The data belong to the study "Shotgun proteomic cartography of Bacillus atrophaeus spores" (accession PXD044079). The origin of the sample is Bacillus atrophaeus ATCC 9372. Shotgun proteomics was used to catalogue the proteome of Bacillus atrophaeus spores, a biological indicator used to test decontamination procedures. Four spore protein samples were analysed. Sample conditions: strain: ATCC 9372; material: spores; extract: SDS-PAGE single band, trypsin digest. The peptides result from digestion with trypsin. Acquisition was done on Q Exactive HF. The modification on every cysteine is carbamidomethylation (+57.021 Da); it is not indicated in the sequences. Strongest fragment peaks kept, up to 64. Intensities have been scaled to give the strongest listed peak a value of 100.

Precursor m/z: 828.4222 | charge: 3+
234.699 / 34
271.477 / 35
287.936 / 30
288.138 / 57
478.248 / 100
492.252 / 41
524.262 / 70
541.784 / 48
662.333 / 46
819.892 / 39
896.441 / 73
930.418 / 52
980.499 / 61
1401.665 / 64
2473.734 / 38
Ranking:
1) GMVVHPAPGHVTGTLVNGLMAHCK, probability 90%
Modified residues: only the fixed ones | Calculated mass: 2482.2396 Da | Precursor error: +2.1 ppm | Share of listed intensity explained: 57% | Bonds covered: 6 of 23 | Protein match: Pseudouridine synthase (BATR1942_05525, A0ABM5LW04) | Location: 97-120 | Measured neutral mass: 2482.245 Da | Order not shown by the fragments: G1-V3, V4-H5, P6-A7, P8-H10, T12-V16, N17-K24
Fragment matches: 288.138 = b3, 492.252 = b10++, 524.262 = b5, 541.784 = b11++, 662.333 = b14-H2O++, 896.441 = y17++, 930.418 = y8, 980.499 = y19++